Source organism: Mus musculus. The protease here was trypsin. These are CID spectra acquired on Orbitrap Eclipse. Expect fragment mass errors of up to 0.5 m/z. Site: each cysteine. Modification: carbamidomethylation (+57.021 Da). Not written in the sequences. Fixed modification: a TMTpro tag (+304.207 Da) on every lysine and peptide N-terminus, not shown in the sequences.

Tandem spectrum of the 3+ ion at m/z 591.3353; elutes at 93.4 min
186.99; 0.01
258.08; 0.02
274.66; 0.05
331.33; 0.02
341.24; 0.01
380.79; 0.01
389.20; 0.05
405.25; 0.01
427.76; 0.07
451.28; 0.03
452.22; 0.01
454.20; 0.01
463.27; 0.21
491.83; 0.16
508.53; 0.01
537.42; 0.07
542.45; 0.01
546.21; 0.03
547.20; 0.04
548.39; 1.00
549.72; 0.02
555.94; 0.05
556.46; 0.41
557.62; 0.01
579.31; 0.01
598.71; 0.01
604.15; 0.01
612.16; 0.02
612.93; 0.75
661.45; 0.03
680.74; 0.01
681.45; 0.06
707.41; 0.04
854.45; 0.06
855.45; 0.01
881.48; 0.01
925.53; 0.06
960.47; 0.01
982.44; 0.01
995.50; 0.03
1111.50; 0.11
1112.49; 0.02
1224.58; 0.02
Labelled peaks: 451.28 -> y1 +K | 548.39 -> y2 +P | 274.66 -> y2^2+ | 661.45 -> y3 +I | 707.41 -> b4 | 854.45 -> b5 +F | 427.76 -> b5^2+ | 925.53 -> b6 +A | 463.27 -> b6^2+ | 491.83 -> b7^2+ +G | 1111.50 -> b8 +E | 556.46 -> b8^2+ | 1224.58 -> b9 +I | 612.93 -> b9^2+ | 547.20 -> b8-H2O^2+ | 452.22 -> y1 iso1 | 855.45 -> b5 iso1 | 1112.49 -> b8 iso1
Putative IDs: {"MAEAFAGEIPK": "secure"}
PTMs: only the fixed ones
Molecular formula: C68[13C]14H132N14[15N]4O22S
Precursor error: +0.3 ppm
Intensity explained: 85%
Bond coverage: 7 of 10
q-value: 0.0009
Protein: AP-2 complex subunit alpha-2 (Ap2a2, P17427)
Location: 143-153
Taxon: Mus musculus
Peptide ends: one end was not made by the enzyme